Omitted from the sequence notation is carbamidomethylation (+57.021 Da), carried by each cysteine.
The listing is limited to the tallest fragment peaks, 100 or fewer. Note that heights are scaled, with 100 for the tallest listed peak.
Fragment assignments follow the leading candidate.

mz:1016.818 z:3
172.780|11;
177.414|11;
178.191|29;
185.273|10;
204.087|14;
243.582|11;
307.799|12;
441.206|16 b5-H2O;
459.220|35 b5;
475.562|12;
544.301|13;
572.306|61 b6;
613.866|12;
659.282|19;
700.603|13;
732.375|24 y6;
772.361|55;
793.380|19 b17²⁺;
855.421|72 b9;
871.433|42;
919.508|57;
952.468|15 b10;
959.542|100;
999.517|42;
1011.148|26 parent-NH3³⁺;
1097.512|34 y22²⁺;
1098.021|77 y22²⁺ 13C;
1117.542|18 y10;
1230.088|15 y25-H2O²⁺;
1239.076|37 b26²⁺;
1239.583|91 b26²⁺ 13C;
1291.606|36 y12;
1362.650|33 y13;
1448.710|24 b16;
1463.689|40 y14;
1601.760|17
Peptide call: KGASDLPGEPPAEGAAHTASSAQADCTARPK
ID confidence: strong, 90%
Modifications: only the fixed ones
Monoisotopic mass: 3047.4367 Da
Explained intensity: 58%
Cleavages seen: 11 of 30
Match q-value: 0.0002
From protein: Beta/gamma crystallin domain-containing protein 1 (CRYBG1, Q9Y4K1)
Location: 337-367
Protein's organism: Homo sapiens
Measured neutral mass: 3047.432 Da

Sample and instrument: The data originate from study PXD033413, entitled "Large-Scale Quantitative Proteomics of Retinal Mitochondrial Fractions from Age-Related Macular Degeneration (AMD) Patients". This sample is of Homo sapiens origin. The sample: material: retinal pigment epithelium, organelle-enriched fraction; clinical group: early AMD (Minnesota Grading System stage 2). Protein digestion was performed with trypsin. These spectra were measured on Orbitrap Fusion Lumos.